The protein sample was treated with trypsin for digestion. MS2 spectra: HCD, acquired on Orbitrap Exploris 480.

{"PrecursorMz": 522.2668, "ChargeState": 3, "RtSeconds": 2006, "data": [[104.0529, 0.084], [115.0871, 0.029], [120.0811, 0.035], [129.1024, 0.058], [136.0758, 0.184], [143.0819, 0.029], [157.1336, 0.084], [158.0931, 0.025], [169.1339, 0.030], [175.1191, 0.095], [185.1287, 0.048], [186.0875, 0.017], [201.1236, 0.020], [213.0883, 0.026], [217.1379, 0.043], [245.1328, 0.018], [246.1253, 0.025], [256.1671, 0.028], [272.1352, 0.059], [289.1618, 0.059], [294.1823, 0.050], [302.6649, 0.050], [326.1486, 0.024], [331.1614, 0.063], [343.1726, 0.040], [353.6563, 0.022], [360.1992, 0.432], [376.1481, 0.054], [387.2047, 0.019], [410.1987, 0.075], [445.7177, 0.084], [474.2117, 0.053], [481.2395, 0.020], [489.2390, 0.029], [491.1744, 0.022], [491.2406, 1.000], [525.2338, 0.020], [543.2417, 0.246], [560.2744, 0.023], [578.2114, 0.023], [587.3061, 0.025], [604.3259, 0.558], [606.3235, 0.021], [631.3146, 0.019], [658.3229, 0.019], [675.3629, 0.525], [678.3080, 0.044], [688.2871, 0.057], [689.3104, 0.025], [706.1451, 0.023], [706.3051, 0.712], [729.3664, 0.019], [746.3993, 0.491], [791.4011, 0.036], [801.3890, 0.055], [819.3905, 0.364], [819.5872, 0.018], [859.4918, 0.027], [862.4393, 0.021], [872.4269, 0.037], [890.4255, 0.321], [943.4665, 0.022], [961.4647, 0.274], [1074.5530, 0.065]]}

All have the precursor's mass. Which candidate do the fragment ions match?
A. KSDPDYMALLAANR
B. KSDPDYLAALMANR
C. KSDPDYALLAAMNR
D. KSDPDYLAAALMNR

Answer: B (KSDPDYLAALMANR). Ion types: b and y; matched: 8 for A, 21 for B, 13 for C and 17 for D.

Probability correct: 0.99
Labelled peaks:
Imm-M: 104.0529
AA-CO internal: 115.0871
Imm-Y: 136.0758
AA internal: 143.0819
LA-CO internal: 157.1336
y1-NH3: 158.0931
y1: 175.1191
LA internal: 185.1287
AN internal: 186.0875
DP internal: 213.0883
LM-CO internal: 217.1379
LM internal: 245.1328
y4^2+: 246.1253
LAA internal: 256.1671
y2-NH3: 272.1352
y2: 289.1618
y5^2+: 302.6649
b3: 331.1614
y3-NH3: 343.1726
b6^2+: 353.6563
y3: 360.1992
PDY internal: 376.1481
AALM internal: 387.2047
b7^2+: 410.1987
b8^2+: 445.7177
y4-NH3: 474.2117
b9^2+: 481.2395
PDYL internal: 489.2390
y4: 491.2406
b5-H2O: 525.2338
b5: 543.2417
PDYLA internal: 560.2744
y5: 604.3259
PDYLAA internal: 631.3146
y6: 675.3629
a6: 678.3080
b6: 706.3051
y7-NH3: 729.3664
y7: 746.3993
b7: 819.3905
y8: 859.4918
b8: 890.4255
b9: 961.4647
b10: 1074.5530